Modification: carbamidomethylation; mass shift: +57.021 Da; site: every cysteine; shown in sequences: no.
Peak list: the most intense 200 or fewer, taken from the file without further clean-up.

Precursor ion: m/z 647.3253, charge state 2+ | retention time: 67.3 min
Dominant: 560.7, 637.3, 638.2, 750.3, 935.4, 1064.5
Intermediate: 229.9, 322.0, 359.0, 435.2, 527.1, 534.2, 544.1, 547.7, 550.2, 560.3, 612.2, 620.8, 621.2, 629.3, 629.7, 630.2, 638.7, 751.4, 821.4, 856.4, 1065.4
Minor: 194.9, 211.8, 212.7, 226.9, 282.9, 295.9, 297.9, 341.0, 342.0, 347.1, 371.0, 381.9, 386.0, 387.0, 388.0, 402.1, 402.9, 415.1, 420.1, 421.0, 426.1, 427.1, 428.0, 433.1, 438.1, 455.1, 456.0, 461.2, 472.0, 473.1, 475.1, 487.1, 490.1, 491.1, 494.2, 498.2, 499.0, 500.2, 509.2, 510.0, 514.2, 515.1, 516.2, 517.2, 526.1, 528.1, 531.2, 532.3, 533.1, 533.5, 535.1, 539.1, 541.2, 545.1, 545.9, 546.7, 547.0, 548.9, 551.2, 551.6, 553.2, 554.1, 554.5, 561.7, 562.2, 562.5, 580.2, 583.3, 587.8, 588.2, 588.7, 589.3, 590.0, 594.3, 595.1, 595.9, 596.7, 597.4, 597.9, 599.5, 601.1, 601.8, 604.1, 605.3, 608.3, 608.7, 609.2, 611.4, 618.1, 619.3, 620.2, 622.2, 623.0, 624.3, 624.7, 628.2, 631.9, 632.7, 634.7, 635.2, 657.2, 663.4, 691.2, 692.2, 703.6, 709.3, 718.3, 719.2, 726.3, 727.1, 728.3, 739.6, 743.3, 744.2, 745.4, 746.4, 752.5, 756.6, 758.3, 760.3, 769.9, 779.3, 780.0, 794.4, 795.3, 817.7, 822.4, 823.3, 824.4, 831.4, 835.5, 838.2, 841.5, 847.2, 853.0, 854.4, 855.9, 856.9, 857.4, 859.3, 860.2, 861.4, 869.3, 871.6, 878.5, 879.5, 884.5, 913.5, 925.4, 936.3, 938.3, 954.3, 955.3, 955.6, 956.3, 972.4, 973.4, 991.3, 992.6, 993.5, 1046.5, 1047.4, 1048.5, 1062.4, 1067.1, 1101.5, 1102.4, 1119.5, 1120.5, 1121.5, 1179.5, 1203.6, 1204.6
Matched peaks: y2 322.0; y3 435.2; y4 550.2; y5 637.3; y6 750.3; y7 821.4; y8 935.4; y9 1064.5; b2 229.9; b3 359.0; b4 473.1; b5 544.1; b6 657.2; b8 859.3; b9 972.4; b10 1119.5; y5-H2O 619.3; y9-NH3 1047.4; b3-H2O 341.0; b4-H2O 455.1; b5-H2O 526.1; b5-NH3 527.1; b7-H2O 726.3; b10-NH3 1102.4; a6 629.3; b5-NH3 isotope 528.1; b5 isotope 545.1; y4 isotope 551.2; y6 isotope 751.4; y7 isotope 822.4; b8 isotope 860.2; y8 isotope 936.3; b9 isotope 973.4; y9-NH3 isotope 1048.5; y9 isotope 1065.4
Candidate sequences: {"TQENALSDIFR": 0.99}
Modified residues: none; Bonds covered: 9 of 10; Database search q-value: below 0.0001; Precursor neutral mass: 1292.636 Da; Stretches of unproven order: T1-Q2

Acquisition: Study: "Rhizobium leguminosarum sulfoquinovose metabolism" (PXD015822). Sample origin: Rhizobium cf. leguminosarum. Experimental condition: material: whole cell lysate; treatment: sulfoquinovose. Cleaved with trypsin. For these measurements the instrument was LTQ Orbitrap Elite and fragmentation was done by CID. Expect fragment mass errors of up to 0.5 m/z.